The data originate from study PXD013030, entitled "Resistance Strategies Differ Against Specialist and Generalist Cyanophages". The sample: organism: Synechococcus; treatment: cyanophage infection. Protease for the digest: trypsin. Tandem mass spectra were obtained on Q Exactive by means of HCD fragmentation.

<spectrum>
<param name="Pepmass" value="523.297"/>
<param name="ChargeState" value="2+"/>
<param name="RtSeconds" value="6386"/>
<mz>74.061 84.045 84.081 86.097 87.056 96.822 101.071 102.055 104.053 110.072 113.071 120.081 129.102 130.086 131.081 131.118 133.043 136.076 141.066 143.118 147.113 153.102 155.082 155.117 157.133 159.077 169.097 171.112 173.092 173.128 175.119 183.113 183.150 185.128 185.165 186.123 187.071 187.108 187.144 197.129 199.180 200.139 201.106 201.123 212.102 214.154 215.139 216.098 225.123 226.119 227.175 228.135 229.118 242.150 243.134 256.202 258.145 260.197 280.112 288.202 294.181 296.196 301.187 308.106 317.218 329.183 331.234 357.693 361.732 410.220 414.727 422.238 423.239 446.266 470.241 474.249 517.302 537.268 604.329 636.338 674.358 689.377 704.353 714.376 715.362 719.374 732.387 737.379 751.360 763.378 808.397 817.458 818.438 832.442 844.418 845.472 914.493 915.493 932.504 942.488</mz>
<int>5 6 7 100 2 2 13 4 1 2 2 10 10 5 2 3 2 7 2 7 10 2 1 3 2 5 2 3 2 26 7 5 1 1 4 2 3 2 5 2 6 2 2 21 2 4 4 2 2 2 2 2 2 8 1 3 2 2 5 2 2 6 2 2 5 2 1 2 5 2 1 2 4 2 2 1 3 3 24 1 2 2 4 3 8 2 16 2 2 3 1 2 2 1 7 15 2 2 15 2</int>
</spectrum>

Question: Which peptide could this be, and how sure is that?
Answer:
- LSLQSAEGLK [99%]

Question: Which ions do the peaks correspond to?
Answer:
Imm-L/I	86.097
a(2)	173.128
y(6)	604.329
b(2)	201.123
y(7)	732.387
y(8)	845.472
y(9)	932.504
Imm-Q	101.071
y(1)	147.113
y(1)-H2O	129.102
y(7)-NH3	715.362
int. LQ	242.150
int. GL-CO	143.118
Imm-K-NH3	84.081
b(3)-H2O	296.196
Imm-E-H2O	84.045
int. SA	159.077
b(2)-H2O	183.113
y(3)	317.218
y(1)-NH3	130.086
y(8)++	423.239
int. LQ-CO	214.154
Imm-E	102.055
int. EG	187.071
y(5)	517.302
int. GL	171.112
y(7)-H2O	714.376
int. SLQ	329.183
int. SA-CO	131.081
int. SA-H2O	141.066
y(7)-H2O++	357.693
y(2)	260.197
y(9)-H2O	914.493
int. QS	216.098
y(8)-NH3++	414.727

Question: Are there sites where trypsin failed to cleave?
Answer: No missed cleavages.

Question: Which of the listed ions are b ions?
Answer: b2.

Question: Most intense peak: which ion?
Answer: Peak m/z 86.097 -> Imm-L/I: the immonium ion of leucine or isoleucine.

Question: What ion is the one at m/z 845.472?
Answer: The signal at m/z 845.472 corresponds to y(8), namely the last 8 residues (LQSAEGLK), charge 1+.